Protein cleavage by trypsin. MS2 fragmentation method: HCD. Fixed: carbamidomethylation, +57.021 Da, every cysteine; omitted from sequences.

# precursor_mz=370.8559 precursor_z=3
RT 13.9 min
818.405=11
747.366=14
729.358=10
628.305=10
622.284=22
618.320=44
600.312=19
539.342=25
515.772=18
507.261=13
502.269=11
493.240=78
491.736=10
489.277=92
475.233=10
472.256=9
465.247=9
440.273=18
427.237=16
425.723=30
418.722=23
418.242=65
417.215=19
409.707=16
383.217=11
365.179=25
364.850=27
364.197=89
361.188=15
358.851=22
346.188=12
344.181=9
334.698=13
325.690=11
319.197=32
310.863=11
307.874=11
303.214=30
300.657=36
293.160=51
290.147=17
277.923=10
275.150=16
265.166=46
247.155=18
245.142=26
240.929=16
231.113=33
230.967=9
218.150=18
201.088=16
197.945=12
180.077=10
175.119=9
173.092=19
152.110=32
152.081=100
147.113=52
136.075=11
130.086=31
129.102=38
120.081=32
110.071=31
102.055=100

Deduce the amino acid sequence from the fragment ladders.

The neutral mass is 1109.546 Da for the 3+ precursor at m/z 370.8559.

Reading the y ions from the C-terminus, with water plus a proton (19.018) as the start:
y1 147.113: +128.095 = K
y2 303.214: +156.101 = R
y3 418.242: +115.028 = D
y4 489.277: +71.035 = A
y5 618.320: +129.043 = E
y6 747.366: +129.046 = E
y7 818.405: +71.039 = A
MH+ - last y ion: 292.15 = an unresolved gap

The b ladder begins at 1.007 (a proton) and is read from the N-terminus:
b1 180.077: +179.070 = H with the terminal +42.01
b2 293.160: +113.083 = L/I
b3 364.197: +71.037 = A
b4 493.240: +129.043 = E
b5 622.284: +129.044 = E

The spectrum is assigned to (+42.01)-HIAEEADRK, calculated mass 1109.547 Da. The masses do not tell L from I, so that choice is not read from the ladders.

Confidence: near certain
Fragment assignments:
y1: 147.11
y2: 303.21
y2++: 152.11
y3: 418.24
y4: 489.28
y4++: 245.14
y5: 618.32
y6: 747.37
y7: 818.41
y7++: 409.71
b1: 180.08
b2: 293.16
b3: 364.20
b4: 493.24
b5: 622.28
y1-H2O: 129.10
y1-NH3: 130.09
y4-NH3: 472.26
y5-H2O: 600.31
y5-H2O++: 300.66
y6-H2O: 729.36
b2-H2O: 275.15
b3-H2O: 346.19
b4-H2O: 475.23
a1: 152.08
a2: 265.17
a4: 465.25
precursor-H2O+++: 364.85
precursor-NH3+++: 365.18
internal-AE-CO: 173.09
internal-AE: 201.09
imm. E: 102.06
imm. H: 110.07